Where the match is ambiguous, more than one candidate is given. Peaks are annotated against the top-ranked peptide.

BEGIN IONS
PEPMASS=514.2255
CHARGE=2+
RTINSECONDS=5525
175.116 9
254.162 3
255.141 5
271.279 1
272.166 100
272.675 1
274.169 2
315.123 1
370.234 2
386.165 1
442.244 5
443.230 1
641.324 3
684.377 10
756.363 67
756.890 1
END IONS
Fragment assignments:
y1 +R: 175.116
Peptide matches:
#1 RDYDTDSR (tentative, 60%)
#2 none of these (tentative, 40%)

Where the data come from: Sample conditions: organism: Helicobacter pylori. Digestion enzyme: trypsin.